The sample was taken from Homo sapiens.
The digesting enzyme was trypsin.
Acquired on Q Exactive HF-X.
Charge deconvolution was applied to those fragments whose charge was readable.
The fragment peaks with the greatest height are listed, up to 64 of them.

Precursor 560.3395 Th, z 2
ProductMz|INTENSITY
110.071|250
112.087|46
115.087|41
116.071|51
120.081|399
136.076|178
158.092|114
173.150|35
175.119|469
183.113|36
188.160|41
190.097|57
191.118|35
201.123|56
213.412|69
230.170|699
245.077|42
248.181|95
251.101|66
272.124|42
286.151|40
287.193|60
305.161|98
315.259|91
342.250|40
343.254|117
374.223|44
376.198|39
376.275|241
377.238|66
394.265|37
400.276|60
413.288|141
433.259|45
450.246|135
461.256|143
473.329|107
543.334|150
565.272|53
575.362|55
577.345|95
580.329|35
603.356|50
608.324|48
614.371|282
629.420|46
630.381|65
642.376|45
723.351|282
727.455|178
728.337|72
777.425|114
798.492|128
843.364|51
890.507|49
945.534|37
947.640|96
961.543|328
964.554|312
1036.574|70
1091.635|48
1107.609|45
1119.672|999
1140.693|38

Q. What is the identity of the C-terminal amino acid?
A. Residue: arginine (R).

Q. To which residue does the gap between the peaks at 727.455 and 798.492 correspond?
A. The gap is 71.037, which matches alanine (A), residue mass 71.037.

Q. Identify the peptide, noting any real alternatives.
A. [TMT6plex]-LAEALAFR
Posterior probability: 98%

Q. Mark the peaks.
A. immonium R-NH3 at 112.087 | immonium F at 120.081 | y(1)-NH3 at 158.092 | y(1) at 175.119 | intact tag at 230.170 | AEA internal at 272.124 | y(2)-NH3 at 305.161 | a(1) at 315.259 | b(1) at 343.254 | y(3)-NH3 at 376.198 | b(3) at 543.334 | y(5) at 577.345 | b(4) at 614.371 | b(5) at 727.455 | y(7) at 777.425 | b(6) at 798.492 | p at 1119.672

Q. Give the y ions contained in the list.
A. y1, y5 and y7.

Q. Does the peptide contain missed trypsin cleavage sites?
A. No, none.

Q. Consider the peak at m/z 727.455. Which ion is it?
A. The signal at m/z 727.455 is annotated b(5): the first 5 residues (LAEAL), charge 1+.